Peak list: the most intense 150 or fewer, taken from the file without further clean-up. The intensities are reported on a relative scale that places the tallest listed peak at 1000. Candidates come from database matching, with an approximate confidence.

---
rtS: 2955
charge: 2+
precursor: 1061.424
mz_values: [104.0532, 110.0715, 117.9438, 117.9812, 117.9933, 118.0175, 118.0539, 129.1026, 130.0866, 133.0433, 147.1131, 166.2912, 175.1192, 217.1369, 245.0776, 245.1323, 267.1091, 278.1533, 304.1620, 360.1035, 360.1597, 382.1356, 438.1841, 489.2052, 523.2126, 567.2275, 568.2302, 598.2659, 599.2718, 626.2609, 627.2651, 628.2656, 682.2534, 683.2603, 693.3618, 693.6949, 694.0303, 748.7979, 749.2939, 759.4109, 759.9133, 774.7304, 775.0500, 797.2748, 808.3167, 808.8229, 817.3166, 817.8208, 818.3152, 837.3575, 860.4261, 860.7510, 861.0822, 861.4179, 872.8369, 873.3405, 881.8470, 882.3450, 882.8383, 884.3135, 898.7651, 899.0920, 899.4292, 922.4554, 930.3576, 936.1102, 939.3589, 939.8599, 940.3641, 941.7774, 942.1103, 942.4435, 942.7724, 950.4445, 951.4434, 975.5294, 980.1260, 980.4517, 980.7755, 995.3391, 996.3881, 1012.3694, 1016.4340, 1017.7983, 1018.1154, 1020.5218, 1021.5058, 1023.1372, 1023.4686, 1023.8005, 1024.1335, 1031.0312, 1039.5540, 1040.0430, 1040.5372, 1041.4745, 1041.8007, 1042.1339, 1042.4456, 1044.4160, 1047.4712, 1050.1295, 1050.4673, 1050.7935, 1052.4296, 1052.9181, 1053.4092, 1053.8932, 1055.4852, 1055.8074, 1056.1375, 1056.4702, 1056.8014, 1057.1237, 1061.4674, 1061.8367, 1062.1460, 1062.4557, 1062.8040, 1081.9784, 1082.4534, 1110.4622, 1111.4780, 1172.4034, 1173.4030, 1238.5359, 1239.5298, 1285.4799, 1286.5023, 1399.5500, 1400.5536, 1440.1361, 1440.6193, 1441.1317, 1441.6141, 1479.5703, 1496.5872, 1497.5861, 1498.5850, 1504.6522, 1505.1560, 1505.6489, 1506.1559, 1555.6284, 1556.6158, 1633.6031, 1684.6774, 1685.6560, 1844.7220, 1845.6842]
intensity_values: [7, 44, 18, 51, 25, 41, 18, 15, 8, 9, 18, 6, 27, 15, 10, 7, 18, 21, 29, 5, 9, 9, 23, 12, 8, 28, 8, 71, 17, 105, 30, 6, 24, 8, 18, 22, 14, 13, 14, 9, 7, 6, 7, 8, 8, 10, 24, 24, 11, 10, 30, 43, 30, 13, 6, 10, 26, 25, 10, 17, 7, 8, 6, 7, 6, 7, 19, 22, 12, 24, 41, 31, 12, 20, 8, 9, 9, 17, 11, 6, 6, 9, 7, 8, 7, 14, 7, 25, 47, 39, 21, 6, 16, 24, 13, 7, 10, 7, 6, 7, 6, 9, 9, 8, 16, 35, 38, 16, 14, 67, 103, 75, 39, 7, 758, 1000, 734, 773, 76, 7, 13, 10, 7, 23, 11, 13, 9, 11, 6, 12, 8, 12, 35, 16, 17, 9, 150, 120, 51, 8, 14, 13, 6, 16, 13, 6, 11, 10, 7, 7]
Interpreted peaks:
| m/z | ion |
|---|---|
| 147.1131 | y1 |
| 278.1533 | y2 |
| 438.1841 | y3 |
| 567.2275 | y4 |
| 682.2534 | y5 |
| 797.2748 | y6 |
| 884.3135 | y7 |
| 1012.3694 | y8 |
| 1172.4034 | y9 |
| 1285.4799 | y10 |
| 1496.5872 | y12 |
| 748.7979 | y12 2+ |
| 817.3166 | y13 2+ |
| 881.8470 | y14 2+ |
| 939.3589 | y15 2+ |
| 245.1323 | b2 |
| 360.1597 | b3 |
| 489.2052 | b4 |
| 626.2609 | b5 |
| 837.3575 | b7 |
| 950.4445 | b8 |
| 1110.4622 | b9 |
| 1238.5359 | b10 |
| 1555.6284 | b13 |
| 1684.6774 | b14 |
| 129.1026 | y1-H2O |
| 130.0866 | y1-NH3 |
| 995.3391 | y8-NH3 |
| 1479.5703 | y12-NH3 |
| 808.3167 | y13-H2O 2+ |
| 808.8229 | y13-NH3 2+ |
| 872.8369 | y14-H2O 2+ |
| 873.3405 | y14-NH3 2+ |
| 930.3576 | y15-H2O 2+ |
| 217.1369 | a2 |
| 598.2659 | a5 |
| 1052.4296 | precursor-H2O 2+ |
| 1052.9181 | precursor-NH3 2+ |
| 360.1035 | internal DDE |
| 382.1356 | internal DEH |
| 104.0532 | imm M |
| 110.0715 | imm H |
| 133.0433 | imm C(cam) |
| 568.2302 | y4 M+1 |
| 599.2718 | a5 M+1 |
| 627.2651 | b5 M+1 |
| 628.2656 | b5 M+2 |
| 683.2603 | y5 M+1 |
| 749.2939 | y12 2+ M+1 |
| 817.8208 | y13 2+ M+1 |
| 818.3152 | y13 2+ M+2 |
| 882.3450 | y14 2+ M+1 |
| 939.8599 | y15 2+ M+1 |
| 940.3641 | y15 2+ M+2 |
| 951.4434 | b8 M+1 |
| 1173.4030 | y9 M+1 |
| 1239.5298 | b10 M+1 |
| 1497.5861 | y12 M+1 |
| 1498.5850 | y12 M+2 |
Proposed peptides:
* MIDEHPNLC(+57.02)QSDDEC(+57.02)MK - high, 99%
Formula: C83H132N24O33S4
Theoretical neutral mass: 2120.8271 Da
Explained intensity: 21%
Bond coverage: 14 of 16
Precursor neutral mass: 2120.833 Da

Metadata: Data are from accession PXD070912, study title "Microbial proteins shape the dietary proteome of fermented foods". Recorded for this sample: material: tempeh; extract: SDS lysate, S-Trap tryptic peptides. Digestion was done with trypsin. Fragment spectra were generated by HCD and measured on Orbitrap Exploris 480.